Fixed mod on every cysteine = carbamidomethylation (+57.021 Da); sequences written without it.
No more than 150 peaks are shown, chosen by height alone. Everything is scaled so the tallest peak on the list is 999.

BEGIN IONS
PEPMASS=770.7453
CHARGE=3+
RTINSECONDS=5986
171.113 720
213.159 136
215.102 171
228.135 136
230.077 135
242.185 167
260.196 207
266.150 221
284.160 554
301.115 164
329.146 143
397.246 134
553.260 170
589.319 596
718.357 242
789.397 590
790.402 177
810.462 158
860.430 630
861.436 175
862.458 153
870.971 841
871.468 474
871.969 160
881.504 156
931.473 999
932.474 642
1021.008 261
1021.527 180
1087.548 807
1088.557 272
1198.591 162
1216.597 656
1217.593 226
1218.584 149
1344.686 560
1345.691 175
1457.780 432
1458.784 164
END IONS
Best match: GLVDNAPSVLKEGVAAAEAEELK (confidence 99%)
Modifications: none
Formula: C100H168N26O36
Theoretical neutral mass: 2309.2115 Da
Mass error: +1.1 ppm
Explained intensity: 95%
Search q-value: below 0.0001
From protein: Large ribosomal subunit protein bL12 (rplL, Q8DUG9)
Order not fixed by the main ion series: G1-L2, D4-A6, P7-V9, G13-V14, A19-E21, L22-K23
Annotation:
171.113 b2
213.159 internal LV
215.102 internal VD
228.135 internal GVA
230.077 internal DN
242.185 a3
260.196 y2
266.150 internal PSV-H2O
284.160 internal PSV
301.115 internal DNA
329.146 internal VDN
397.246 internal PSVL
553.260 b6-NH3
589.319 y5
718.357 y6
789.397 y7
790.402 y7 isotope
860.430 y8
861.436 y8 isotope
862.458 y17-NH3(2+)
870.971 y17(2+)
871.468 y17(2+) isotope
871.969 y17(2+) 2nd isotope
931.473 y9
932.474 y9 isotope
1021.008 y20(2+)
1087.548 y11
1088.557 y11 isotope
1198.591 y12-H2O
1216.597 y12
1217.593 y12 isotope
1344.686 y13
1345.691 y13 isotope
1457.780 y14
1458.784 y14 isotope

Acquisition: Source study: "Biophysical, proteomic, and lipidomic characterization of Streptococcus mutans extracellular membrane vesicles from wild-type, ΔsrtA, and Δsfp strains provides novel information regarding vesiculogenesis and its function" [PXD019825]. The sample material stems from Streptococcus mutans serotype C. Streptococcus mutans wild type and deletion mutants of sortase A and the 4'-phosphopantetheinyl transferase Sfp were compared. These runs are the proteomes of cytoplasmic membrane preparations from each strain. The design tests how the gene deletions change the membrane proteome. Digestion of the proteins employed trypsin. Instrument: Q Exactive HF.